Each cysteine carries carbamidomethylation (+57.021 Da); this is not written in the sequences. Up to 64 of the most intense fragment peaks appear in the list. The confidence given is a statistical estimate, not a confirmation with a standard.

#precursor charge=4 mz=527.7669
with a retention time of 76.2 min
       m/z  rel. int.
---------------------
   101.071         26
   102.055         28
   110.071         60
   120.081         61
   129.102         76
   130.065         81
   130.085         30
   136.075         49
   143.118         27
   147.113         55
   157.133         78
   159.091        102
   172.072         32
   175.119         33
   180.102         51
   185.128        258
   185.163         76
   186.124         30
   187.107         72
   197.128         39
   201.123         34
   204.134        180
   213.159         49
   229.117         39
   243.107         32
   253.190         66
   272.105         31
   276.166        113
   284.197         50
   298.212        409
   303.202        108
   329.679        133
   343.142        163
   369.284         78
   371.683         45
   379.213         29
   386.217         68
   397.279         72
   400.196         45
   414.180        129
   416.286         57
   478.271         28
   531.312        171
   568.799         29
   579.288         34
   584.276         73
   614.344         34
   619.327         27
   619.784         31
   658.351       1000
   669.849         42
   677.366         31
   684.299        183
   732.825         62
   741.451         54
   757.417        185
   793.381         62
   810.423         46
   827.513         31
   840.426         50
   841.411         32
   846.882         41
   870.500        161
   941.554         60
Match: ADRGPSWTTHEEPLDLVGK, near certain
PTMs: none; Molecular formula: C92H142N26O31; Calculated monoisotopic mass: 2107.0334 Da; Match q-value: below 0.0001; Neutral mass: 2107.038 Da
Peak identities:
- E immonium, 102.055
- H immonium, 110.071
- y1-H2O, 129.102
- y1-NH3, 130.085
- y1, 147.113
- W immonium, 159.091
- y2-H2O, 186.124
- y2-NH3, 187.107
- y2, 204.134
- y3, 303.202
- b4, 400.196
- y4, 416.286
- y5, 531.312
- y10++, 568.799
- b6, 584.276
- y11++, 619.327
- b11++, 619.784
- y12++, 669.849
- b12++, 684.299
- b13++, 732.825
- y7, 741.451
- b15++, 846.882
- y8, 870.500
Looks chimeric with: IAIVPVADTR [z=2] - y1 175.119, b2 185.128, y2 276.166, b3 298.212, b4 397.279, y6 658.351, y7 757.417

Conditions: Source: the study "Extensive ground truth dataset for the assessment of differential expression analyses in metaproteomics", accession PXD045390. Cleavage enzyme: trypsin. Measured on Orbitrap Exploris 480 (HCD).